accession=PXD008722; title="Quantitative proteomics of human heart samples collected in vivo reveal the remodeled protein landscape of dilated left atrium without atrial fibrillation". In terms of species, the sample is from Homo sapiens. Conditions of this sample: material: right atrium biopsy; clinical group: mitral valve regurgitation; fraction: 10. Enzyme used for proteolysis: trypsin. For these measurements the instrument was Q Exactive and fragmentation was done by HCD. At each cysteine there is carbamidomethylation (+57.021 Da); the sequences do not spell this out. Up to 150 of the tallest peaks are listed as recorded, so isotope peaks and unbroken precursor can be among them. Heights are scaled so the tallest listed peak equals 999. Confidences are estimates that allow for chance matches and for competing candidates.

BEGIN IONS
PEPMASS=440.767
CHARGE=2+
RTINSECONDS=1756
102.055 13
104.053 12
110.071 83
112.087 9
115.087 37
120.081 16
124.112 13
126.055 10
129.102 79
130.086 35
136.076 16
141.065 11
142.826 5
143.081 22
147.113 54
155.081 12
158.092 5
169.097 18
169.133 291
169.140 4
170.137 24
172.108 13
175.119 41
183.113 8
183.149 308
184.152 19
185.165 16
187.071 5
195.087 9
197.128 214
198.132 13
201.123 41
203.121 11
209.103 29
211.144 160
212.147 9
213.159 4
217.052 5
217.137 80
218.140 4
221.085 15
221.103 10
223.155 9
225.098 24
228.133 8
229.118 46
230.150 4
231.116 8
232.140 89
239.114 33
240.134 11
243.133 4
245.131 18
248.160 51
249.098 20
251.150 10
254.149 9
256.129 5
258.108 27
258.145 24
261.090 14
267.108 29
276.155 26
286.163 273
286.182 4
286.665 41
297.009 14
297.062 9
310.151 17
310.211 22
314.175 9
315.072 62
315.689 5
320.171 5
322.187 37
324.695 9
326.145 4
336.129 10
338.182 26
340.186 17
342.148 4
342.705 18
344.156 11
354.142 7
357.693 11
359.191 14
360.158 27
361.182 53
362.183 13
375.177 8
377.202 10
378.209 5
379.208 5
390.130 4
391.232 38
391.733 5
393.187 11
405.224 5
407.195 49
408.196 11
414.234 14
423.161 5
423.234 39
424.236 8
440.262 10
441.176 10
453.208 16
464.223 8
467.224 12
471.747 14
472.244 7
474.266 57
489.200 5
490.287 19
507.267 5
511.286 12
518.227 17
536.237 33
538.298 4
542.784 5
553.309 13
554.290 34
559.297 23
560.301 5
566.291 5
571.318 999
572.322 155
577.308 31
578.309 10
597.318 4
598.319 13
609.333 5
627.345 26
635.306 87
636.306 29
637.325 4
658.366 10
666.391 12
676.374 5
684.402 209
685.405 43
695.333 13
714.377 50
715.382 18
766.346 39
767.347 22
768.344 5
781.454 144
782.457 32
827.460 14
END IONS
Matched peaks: 102.055 imm E | 112.087 imm R-NH3 | 158.092 y1-NH3 | 169.133 a2 | 170.137 a2 iso1 | 175.119 y1 | 183.149 int(PL-CO) | 184.152 int(PL-CO) iso1 | 187.071 int(EG) | 197.128 b2 | 198.132 b2 iso1 | 211.144 int(PL) | 212.147 int(PL) iso1 | 232.140 y2 | 243.133 int(IE) | 286.163 y5^2+ | 286.665 y5^2+ iso1 | 310.211 b3 | 340.186 int(PIE) | 342.705 y6^2+ | 344.156 y3-NH3 | 361.182 y3 | 362.183 y3 iso1 | 391.232 y7^2+ | 391.733 y7^2+ iso1 | 474.266 y4 | 553.309 y5-H2O | 554.290 y5-NH3 | 571.318 y5 | 572.322 y5 iso1 | 666.391 y6-H2O | 684.402 y6 | 685.405 y6 iso1 | 781.454 y7 | 782.457 y7 iso1
Hits:
- VPLPIEGR (very high)
Calculated mass: 879.5178 Da; Explained intensity: 62%; Bond coverage: 7 of 7; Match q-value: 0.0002; Protein: Alpha-sarcoglycan (SGCA, Q16586)